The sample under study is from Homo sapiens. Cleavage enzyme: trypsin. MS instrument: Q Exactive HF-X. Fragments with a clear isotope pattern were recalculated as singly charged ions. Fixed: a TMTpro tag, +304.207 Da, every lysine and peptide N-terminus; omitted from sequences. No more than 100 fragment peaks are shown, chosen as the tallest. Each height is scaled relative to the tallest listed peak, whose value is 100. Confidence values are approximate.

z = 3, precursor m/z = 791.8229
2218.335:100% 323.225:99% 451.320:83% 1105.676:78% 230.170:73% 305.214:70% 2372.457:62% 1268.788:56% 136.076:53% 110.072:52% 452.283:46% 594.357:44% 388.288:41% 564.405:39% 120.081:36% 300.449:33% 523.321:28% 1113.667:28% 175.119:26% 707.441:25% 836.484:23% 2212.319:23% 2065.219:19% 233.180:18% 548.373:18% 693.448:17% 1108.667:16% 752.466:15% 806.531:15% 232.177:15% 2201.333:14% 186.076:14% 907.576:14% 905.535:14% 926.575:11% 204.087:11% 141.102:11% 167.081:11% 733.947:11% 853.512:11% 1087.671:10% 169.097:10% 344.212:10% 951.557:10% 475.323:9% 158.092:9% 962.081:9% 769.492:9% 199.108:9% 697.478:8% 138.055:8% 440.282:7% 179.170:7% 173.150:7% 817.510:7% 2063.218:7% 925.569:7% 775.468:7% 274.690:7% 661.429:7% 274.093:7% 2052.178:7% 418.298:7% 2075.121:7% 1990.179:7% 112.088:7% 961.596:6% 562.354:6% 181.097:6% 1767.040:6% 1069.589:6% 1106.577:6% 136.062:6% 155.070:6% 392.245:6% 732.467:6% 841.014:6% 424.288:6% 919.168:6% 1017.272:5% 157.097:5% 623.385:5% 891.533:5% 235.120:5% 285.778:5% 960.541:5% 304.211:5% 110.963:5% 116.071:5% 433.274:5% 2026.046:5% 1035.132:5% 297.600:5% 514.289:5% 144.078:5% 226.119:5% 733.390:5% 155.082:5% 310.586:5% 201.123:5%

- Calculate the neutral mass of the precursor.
  Neutral mass = 3 × (m/z − 1.00728) = 2372.447 Da.

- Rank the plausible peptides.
  FAALEKPTTLELK, firm

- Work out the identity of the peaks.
  120.08 immonium F; 305.21 tag ion; 424.29 a_1; 451.32 y_1; 452.28 b_1; 523.32 b_2; 564.41 y_2; 594.36 b_3; 693.45 y_3; 707.44 b_4; 733.95 b_8++; 769.49 y_8++; 775.47 b_9-H2O++; 806.53 y_4; 836.48 b_5; 841.01 b_10++; 905.54 b_11++; 907.58 y_5; 961.60 y_12++; 962.08 b_12++; 1087.67 y_7-H2O; 1105.68 y_7; 1268.79 b_6

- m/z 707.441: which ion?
  You are looking at b_4 at m/z 707.441, which corresponds to the first 4 residues (FAAL), charge 1+.

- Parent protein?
  Spectrin beta chain, erythrocytic (SPTB, P11277), residues 2065 to 2077.